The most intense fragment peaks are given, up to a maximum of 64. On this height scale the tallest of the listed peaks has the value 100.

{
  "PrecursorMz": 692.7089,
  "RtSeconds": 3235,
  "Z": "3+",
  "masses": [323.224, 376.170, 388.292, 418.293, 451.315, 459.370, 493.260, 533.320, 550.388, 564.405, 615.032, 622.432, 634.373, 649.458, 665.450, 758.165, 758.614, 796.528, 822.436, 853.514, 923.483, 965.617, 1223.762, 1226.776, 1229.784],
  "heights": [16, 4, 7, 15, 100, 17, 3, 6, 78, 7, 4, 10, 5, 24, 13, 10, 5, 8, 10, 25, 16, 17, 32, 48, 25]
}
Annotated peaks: 451.315 is y1 | 564.405 is y2 | 665.450 is y3 | 853.514 is y5 | 418.293 is b1 | 533.320 is b2 | 634.373 is b3 | 822.436 is b5 | 923.483 is b6
Sequence: [+304.2071]-IDTMGTYHGMTLK[+304.2071], 0.99
Chemical formula: C79[13C]14H152N18[15N]4O26S2
Mass error: +0.4 ppm
Share of listed intensity explained: 39%
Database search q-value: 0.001
Protein: Parafibromin (CDC73, Q6P1J9)
Taxon: Homo sapiens
Neutral mass: 2075.105 Da
Stretches of unproven order: M4-G5, Y7-H8, G9-M10

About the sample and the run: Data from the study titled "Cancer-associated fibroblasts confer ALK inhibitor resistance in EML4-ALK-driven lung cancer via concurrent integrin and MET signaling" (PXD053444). Origin (species): Homo sapiens. The study asks how cancer-associated fibroblasts make EML4-ALK-driven non-small cell lung cancer cells resistant to ALK kinase inhibitors. Cell-type-specific labelling with amino acid precursors (CTAP) was combined with TMTpro 16-plex expression proteomics to compare cancer cells in monoculture and in coculture with fibroblasts, treated with vehicle (DMSO) or an ALK inhibitor, with 4 replicates each. All runs here are high-pH fractions of one multiplexed pool. Experimental condition: run type: fraction series; extract: whole proteome (no phospho-enrichment); tmt channels: vehicle (DMSO) or ALK inhibitor (AL1), monoculture or coculture with fibroblasts, 4 replicates each; fraction: 20. Protein digestion was performed with trypsin. Instrument | Q Exactive.